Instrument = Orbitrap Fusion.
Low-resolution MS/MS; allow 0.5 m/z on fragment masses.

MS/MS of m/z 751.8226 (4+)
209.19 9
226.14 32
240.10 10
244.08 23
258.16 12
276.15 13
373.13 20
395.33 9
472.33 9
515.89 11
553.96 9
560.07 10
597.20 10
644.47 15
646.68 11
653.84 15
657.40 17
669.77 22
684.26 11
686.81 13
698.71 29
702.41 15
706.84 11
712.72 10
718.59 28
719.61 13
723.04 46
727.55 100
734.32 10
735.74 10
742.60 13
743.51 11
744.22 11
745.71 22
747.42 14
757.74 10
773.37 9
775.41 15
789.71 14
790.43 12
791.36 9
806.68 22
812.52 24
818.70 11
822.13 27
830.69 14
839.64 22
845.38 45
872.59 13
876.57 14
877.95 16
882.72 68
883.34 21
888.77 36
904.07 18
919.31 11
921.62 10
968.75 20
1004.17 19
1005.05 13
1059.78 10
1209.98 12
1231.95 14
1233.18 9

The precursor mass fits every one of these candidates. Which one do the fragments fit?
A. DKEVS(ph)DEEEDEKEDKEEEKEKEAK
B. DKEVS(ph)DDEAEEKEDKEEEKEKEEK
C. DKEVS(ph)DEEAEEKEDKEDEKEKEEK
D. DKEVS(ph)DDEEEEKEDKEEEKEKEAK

B. Matched b and y fragment ions: 10 for A, 18 for B, 15 for C and 12 for D.

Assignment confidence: 99%
Peak identities: 727.55 = prec-H3PO4⁴⁺, 845.38 = y20³⁺, 888.77 = y22-H3PO4³⁺, 226.14 = b2-H2O, 244.08 = b2, 839.64 = y13²⁺, 373.13 = b3, 968.75 = y15²⁺, 1004.17 = y16²⁺, 904.07 = y14²⁺, 775.41 = y12²⁺, 747.42 = prec-H2O⁴⁺, 276.15 = y2, 790.43 = y6, 919.31 = y7, 773.37 = y6-NH3, 472.33 = b4